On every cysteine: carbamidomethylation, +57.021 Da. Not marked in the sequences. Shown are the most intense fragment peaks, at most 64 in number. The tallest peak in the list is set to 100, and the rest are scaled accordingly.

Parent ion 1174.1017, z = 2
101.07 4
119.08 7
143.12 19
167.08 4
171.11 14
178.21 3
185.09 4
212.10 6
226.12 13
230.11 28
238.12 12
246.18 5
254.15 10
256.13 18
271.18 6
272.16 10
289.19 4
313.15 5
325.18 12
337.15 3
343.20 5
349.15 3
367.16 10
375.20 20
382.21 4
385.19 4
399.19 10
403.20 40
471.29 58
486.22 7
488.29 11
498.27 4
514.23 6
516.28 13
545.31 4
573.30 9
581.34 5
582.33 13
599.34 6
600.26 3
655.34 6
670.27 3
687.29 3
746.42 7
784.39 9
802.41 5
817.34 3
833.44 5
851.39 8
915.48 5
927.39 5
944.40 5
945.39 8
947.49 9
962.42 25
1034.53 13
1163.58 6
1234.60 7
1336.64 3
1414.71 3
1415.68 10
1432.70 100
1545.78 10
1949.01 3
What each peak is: 101.07 Q immonium | 143.12 a_2 | 167.08 PS-H2O internal | 171.11 b_2 | 185.09 PS internal | 212.10 TQ-H2O internal | 226.12 QP internal | 230.11 TQ internal | 238.12 PSA-H2O internal | 246.18 y_2 | 254.15 b_3-H2O | 256.13 PSA internal | 272.16 b_3 | 313.15 QPS internal | 325.18 PQV internal | 343.20 ITQ internal | 349.15 NSF internal | 382.21 b_4-H2O | 399.19 PTAE internal | 403.20 PSAF internal | 471.29 y_4 | 516.28 PSAFI internal | 582.33 y_5-NH3 | 599.34 y_5 | 600.26 PTAESN internal | 655.34 b_7 | 746.42 y_6 | 784.39 b_8-H2O | 802.41 b_8 | 833.44 y_7 | 915.48 b_9 | 947.49 y_8 | 1034.53 y_9 | 1163.58 y_10 | 1234.60 y_11 | 1414.71 y_13-H2O | 1415.68 y_13-NH3 | 1432.70 y_13 | 1545.78 y_14
Call: GITQPSAFIPTAESNSFQPQVK
Confidence: 99%
Mods: none | Elemental formula: C105H163N27O34 | Theoretical neutral mass: 2346.1856 Da | Share of listed intensity explained: 75% | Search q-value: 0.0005 | Precursor neutral mass: 2346.189 Da

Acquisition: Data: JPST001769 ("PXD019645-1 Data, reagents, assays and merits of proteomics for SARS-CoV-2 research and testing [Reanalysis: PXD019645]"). Digest: trypsin. These spectra were measured on Orbitrap Fusion Lumos.